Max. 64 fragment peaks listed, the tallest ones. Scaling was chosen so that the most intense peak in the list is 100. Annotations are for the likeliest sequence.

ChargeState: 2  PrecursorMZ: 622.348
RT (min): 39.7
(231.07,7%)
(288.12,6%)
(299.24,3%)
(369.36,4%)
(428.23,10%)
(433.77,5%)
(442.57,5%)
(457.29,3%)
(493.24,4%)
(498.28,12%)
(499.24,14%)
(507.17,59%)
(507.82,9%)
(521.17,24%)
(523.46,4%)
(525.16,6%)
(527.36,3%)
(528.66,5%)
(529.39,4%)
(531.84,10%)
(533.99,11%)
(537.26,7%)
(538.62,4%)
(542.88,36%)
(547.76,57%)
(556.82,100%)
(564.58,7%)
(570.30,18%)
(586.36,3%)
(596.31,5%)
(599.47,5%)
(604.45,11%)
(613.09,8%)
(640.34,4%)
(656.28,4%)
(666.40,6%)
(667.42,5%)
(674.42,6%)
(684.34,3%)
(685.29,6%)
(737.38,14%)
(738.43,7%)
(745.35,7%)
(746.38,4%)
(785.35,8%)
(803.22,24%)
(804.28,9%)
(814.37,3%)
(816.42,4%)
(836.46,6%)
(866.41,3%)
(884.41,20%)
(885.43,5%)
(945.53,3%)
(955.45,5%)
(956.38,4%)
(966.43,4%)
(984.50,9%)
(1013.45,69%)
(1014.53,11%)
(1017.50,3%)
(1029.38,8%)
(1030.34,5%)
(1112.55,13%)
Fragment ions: 231.07 y2 +VI, 674.42 y7, 745.35 y8 +A, 816.42 y9 +A, 945.53 y10 +E, 299.24 b3 +KAV, 428.23 b4 +E, 499.24 b5 +A, 570.30 b6 +A, 684.34 b8 +GG, 785.35 b9 +T, 884.41 b10 +V, 1013.45 b11 +E, 507.17 b11^2, 1112.55 b12 +V, 556.82 b12^2, 666.40 b8-H2O, 866.41 b10-H2O, 547.76 b12-H2O^2, 613.09 parent-H2O^2, 746.38 y8 M+1, 885.43 b10 M+1, 1014.53 b11 M+1
Candidate: KAVEAAGGTVEVI (confident)
Calculated mass: 1242.6820 Da
Explained intensity: 58%
Backbone bonds with an ion: 9 of 12
Residues whose order the peaks leave open: K1-V3

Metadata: The sample was digested using trypsin. Run on LTQ Orbitrap Velos, fragmented with CID. Expect fragment mass errors of up to 0.5 m/z.